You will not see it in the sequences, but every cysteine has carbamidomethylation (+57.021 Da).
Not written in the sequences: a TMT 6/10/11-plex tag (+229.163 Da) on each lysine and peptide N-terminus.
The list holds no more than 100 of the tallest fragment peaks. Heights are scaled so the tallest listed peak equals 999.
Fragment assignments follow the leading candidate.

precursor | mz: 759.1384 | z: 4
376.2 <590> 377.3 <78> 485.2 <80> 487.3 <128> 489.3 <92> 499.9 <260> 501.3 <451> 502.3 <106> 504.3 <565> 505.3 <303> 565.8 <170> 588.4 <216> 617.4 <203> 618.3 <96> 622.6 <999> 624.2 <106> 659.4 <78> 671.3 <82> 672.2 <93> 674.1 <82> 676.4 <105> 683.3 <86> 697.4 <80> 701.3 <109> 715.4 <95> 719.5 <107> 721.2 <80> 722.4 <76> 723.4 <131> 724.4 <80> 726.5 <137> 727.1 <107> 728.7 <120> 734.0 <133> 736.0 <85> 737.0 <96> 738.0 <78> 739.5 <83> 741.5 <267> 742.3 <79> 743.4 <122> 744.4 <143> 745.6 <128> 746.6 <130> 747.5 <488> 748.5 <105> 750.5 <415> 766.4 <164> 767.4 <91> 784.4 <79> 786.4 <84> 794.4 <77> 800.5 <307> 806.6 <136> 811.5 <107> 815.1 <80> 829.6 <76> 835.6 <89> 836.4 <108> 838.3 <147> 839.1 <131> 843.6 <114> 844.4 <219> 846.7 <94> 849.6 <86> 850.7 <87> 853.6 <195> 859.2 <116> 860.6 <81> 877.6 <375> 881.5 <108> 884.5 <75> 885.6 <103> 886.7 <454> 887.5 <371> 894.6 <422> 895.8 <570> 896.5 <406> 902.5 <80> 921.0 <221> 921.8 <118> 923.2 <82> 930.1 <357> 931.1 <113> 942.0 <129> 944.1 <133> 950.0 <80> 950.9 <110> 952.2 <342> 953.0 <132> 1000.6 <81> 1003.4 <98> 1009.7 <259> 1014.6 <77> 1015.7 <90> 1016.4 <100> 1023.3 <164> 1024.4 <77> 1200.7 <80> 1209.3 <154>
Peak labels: 376.2: y1, 504.3: y2, 617.4: y3, 860.6: y5, 659.4: y9++, 838.3: y12++, 895.8: y13++, 952.2: y14++, 1009.7: y15++, 501.3: b3, 766.4: b6, 853.6: b7, 1016.4: b8, 859.2: b14++, 894.6: b15++, 930.1: b16++, 487.3: y2-NH3, 829.6: y12-H2O++, 377.3: y1 isotope, 502.3: b3 isotope, 618.3: y3 isotope, 767.4: b6 isotope
Hits:
#1 GLTPPASYNLDDDQAAWENELQK (99%)
PTMs: only the fixed ones | Molecular formula: C128[13C]8H207N31[15N]2O45 | Bonds covered: 14 of 22 | From protein: ELKS/Rab6-interacting/CAST family member 1 (ERC1, Q8IUD2) | Organism: Homo sapiens | Observed mass: 3032.524 Da | Residues the ladder does not order: G1-T3, P4-A6, D12-Q14, W17-E18, N19-E20

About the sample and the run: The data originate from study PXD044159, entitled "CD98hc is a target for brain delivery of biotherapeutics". The material is from Homo sapiens. Peptides were produced with trypsin as the protease. Recorded with CID fragmentation (instrument: Orbitrap Fusion). Expect fragment mass errors of up to 0.5 m/z.